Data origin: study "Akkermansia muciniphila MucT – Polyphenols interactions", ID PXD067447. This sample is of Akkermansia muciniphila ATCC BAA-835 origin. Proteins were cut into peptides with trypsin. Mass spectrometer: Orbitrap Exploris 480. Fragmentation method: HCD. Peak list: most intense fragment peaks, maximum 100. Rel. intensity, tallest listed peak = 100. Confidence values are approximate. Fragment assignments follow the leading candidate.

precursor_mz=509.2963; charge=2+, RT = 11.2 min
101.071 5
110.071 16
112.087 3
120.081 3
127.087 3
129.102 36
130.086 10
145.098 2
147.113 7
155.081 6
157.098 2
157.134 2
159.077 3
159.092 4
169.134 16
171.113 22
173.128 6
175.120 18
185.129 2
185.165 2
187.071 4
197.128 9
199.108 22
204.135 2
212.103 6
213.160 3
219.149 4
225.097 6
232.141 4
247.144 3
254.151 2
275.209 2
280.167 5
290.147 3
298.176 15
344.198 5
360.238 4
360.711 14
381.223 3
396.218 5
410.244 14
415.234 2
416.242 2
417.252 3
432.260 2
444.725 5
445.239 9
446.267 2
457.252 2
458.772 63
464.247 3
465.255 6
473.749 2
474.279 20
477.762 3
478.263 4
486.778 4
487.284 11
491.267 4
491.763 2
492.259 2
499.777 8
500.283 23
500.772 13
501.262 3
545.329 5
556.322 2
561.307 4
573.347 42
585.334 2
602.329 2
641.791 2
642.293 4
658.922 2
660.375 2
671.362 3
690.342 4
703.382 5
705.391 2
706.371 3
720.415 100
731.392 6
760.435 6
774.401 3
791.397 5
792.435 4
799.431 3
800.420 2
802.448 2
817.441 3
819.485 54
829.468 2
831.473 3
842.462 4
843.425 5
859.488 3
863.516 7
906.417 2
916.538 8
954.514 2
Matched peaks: imm. R-NH3 at 112.09; imm. F at 120.08; PV-CO internal at 169.13; a2+ at 171.11; y1+ at 175.12; PV internal at 197.13; b2+ at 199.11; VF-CO internal at 219.15; y2+ at 232.14; VF internal at 247.14; b3-H2O+ at 280.17; b3+ at 298.18; PVF internal at 344.20; y3+ at 360.24; y6++ at 360.71; y7++ at 410.24; y4-NH3+ at 457.25; y8++ at 458.77; y4+ at 474.28; y5-NH3+ at 556.32; y5+ at 573.35; y6-NH3+ at 703.38; y6+ at 720.42; y7+ at 819.49; y8+ at 916.54
Sequence: TPVFVNKGR, 99%
PTMs: none
Elemental formula: C46H76N14O12
Monoisotopic mass: 1016.5767 Da
Error: +1.3 ppm
Protein match: exo-alpha-sialidase (Amuc_1547, B2ULI1)
Location: 156-164
Species: Akkermansia muciniphila
Order not fixed by the main ion series: none